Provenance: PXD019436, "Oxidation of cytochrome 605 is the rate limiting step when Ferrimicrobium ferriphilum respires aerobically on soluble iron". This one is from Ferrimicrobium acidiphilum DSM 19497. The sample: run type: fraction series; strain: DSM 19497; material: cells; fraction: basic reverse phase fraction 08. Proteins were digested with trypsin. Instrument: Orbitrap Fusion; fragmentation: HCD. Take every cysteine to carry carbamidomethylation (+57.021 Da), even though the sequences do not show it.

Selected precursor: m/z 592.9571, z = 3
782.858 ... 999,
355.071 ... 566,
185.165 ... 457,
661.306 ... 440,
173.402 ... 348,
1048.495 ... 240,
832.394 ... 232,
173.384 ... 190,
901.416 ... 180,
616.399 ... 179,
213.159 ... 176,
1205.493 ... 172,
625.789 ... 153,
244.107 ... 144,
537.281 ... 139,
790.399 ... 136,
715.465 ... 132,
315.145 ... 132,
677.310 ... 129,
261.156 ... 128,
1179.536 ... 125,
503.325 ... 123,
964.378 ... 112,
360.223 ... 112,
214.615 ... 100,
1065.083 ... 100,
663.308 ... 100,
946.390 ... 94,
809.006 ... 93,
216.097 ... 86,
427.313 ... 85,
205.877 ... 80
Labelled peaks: y3 +GGK (261.156), y4 +V (360.223), y9 (901.416), y10 +F (1048.495), y11 +M (1179.536), y12^2 +A (625.789), y13^2 +A (661.306), y15^2 +GW (782.858), y16^2 +V (832.394), b2 +IV (213.159), a2 (185.165), internal-GW (244.107), internal-GWA (315.145)
Call: IVGWAAMFGHMTDVGGK
Est. probability: 99%
Formula: C80H121N21O21S2; Mass error: +0.4 ppm; Matched intensity: 54%; Backbone bonds with an ion: 9 of 16; Measured neutral mass: 1775.849 Da